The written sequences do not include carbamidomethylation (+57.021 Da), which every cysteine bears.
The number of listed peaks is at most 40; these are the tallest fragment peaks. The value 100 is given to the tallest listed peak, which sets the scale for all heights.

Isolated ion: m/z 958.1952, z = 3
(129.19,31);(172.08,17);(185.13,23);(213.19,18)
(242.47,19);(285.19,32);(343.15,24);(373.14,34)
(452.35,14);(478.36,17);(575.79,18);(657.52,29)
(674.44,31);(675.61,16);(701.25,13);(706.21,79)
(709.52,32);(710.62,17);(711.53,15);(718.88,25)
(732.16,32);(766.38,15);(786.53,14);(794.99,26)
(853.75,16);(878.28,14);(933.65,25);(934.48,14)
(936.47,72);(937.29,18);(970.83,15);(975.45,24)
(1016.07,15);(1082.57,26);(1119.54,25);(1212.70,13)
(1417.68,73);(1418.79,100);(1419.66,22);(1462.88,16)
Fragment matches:
m/z 172.08: y3++
m/z 343.15: y3
m/z 452.35: b4
m/z 657.52: y13++
m/z 706.21: y14++
m/z 732.16: b14++
m/z 933.65: y9
m/z 934.48: y9 isotope
m/z 970.83: b19++
m/z 1119.54: y11
m/z 1462.88: b14
Plausible peptides:
  (-17.03)-QLQVALKRPSSAVTPPPADPAEVPPPAR (low, 60%)
Precursor neutral mass: 2871.564 Da

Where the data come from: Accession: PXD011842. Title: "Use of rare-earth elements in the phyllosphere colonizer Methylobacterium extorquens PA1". The sample was sourced from Methylorubrum extorquens PA1. The sample: strain: PA1; material: bacterial cells. Digestion enzyme: trypsin. Precursors were fragmented using HCD; instrument: Orbitrap Fusion. Fragment m/z values are accurate only to about 0.5.